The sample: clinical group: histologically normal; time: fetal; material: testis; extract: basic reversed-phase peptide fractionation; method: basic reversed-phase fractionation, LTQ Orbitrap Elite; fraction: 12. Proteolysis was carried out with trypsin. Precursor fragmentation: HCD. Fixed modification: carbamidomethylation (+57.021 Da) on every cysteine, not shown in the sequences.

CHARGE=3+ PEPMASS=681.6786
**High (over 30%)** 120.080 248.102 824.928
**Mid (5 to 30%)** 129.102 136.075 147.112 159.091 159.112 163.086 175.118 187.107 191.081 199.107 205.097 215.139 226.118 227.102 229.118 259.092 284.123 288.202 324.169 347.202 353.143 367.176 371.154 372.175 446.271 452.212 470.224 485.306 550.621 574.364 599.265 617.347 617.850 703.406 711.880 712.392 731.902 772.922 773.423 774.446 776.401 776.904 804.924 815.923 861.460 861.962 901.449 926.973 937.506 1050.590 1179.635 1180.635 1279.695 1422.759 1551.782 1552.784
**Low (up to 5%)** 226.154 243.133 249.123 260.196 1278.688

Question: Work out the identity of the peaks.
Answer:
y15^2	824.928
immonium F	120.080
b2	248.102
y8	937.506
internal SV-CO	159.112
a1	163.086
y10+i	1180.635
y7	774.446
internal PE	227.102
y9	1050.590
y17^2	926.973
y10	1179.635
internal PE-CO	199.107
y1	175.118
immonium Y	136.075
b1	191.081
y13	1422.759
internal PEG	284.123
y13^2	711.880
internal GF	205.097
y4	446.271
internal PEGS	371.154
internal SV	187.107
y5	574.364
y14^2+i	776.904
y15-H2O^2	815.923
a3	367.176
y3	347.202
internal PEGSVE	599.265
internal EL-CO	215.139
y6	703.406
internal PEGSV	470.224
internal VE	229.118
y14^2	776.401
internal EL	243.133

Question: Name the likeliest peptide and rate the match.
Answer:
  (carb)-FGFPEGSVELYAEKVATR, probability 0.99